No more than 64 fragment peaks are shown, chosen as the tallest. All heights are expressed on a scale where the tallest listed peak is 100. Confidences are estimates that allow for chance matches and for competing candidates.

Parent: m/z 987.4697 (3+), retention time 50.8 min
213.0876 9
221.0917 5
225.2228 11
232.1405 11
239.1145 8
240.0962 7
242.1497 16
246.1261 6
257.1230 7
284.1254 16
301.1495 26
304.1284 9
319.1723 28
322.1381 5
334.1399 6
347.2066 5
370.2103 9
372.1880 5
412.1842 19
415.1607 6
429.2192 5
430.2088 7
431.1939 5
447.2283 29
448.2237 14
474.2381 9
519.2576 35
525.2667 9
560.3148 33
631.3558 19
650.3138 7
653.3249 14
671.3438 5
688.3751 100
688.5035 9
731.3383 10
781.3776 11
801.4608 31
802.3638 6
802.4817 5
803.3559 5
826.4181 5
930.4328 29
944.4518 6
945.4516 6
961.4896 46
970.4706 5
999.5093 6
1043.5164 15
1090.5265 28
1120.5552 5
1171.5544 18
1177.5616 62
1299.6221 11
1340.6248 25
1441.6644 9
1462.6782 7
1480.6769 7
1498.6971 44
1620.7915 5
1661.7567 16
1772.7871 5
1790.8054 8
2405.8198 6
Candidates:
1. [Carbamidomethyl]-KDFAPDAQLQQYGTYSEC[Carbamidomethyl]LGALQSGR 70%
Measured neutral mass: 2959.387 Da
Peak labels:
ion	m/z
y7	688.3751
y11	1177.5616
y9	961.4896
y14	1498.6971
b4	519.2576
y5	560.3148
y8	801.4608
b8	930.4328
y4	447.2283
y10	1090.5265
y3	319.1723
b2	301.1495
y12	1340.6248
internal-PDAQ	412.1842
y6	631.3558
b10	1171.5544
b2-NH3	284.1254
internal-QL	242.1497
y15	1661.7567
b9	1043.5164
internal-PDAQLQ	653.3249
b3	448.2237
y2	232.1405
b11	1299.6221
b6	731.3383
internal-PDAQL	525.2667
y13	1441.6644
internal-PD	213.0876
internal-YGT-H2O	304.1284
internal-QLQ	370.2103
y14-H2O	1480.6769
b11++	650.3138
internal-QQ	257.1230
b12	1462.6782
b3-H2O	430.2088
internal-DFA	334.1399
y9-NH3 M+1	945.4516
b7	802.3638
y9-NH3	944.4518
y4-H2O	429.2192
internal-YGT	322.1381
y7-NH3	671.3438
b3-NH3	431.1939
y16-NH3	1772.7871
internal-YG	221.0917
b14	1620.7915

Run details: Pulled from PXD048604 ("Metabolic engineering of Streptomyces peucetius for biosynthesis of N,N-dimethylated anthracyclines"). Taxon: Streptomyces peucetius subsp. caesius. Biomass lysed in SDS buffer, chloroform-methanol precipitation, RapiGest, DTT/iodoacetamide, trypsin digestion, StageTip C18 desalting; nanoLC (HSS T3 C18) on Q Exactive HF, positive DDA, MaxQuant LFQ. Protease for the digest: trypsin. Which instrument and fragmentation? Q Exactive HF and HCD.